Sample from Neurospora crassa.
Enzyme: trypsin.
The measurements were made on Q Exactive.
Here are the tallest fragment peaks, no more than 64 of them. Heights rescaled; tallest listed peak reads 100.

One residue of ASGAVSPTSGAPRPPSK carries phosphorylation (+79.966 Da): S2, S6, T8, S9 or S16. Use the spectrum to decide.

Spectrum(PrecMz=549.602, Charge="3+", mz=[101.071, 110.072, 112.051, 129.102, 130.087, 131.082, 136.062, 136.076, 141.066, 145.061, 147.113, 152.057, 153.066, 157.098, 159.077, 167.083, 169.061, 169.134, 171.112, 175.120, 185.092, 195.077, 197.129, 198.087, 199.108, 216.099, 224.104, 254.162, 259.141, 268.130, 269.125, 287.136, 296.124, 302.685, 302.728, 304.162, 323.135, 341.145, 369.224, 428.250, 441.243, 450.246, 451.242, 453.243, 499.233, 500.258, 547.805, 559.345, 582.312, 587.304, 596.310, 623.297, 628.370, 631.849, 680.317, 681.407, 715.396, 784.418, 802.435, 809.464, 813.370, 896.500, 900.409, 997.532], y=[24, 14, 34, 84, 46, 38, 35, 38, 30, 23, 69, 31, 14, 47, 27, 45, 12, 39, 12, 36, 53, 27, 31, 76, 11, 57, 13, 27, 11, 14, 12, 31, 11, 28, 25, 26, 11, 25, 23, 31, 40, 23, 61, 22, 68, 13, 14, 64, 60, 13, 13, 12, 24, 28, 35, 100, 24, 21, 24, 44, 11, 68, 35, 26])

The modification resides on S6; written in full, ASGAVS(+79.97)PTSGAPRPPSK. The site that agrees with y(11)++ at 547.805 and y(10) at 997.532 is S6 and not T8. The assignment to S6 agrees with y(11)++ at 547.805, y(9) at 896.500 and y(10) at 997.532, while the assignment to S9 does not. b(2) at 159.077, b(3) at 216.099 and b(4) at 287.136 can be matched with the modification on S6, but not with it on S2.

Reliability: 0.99
Peaks accounted for: 129.102 y(1)-H2O, 130.087 y(1)-NH3, 131.082 a(2), 141.066 b(2)-H2O, 147.113 y(1), 157.098 y(3)-H2O++, 159.077 b(2), 198.087 b(3)-H2O, 216.099 b(3), 259.141 a(4), 269.125 b(4)-H2O, 287.136 b(4), 428.250 y(4), 547.805 y(11)++, 582.312 y(12)-H3PO4++, 631.849 y(13)-H3PO4++, 681.407 y(6), 809.464 y(8), 896.500 y(9), 997.532 y(10)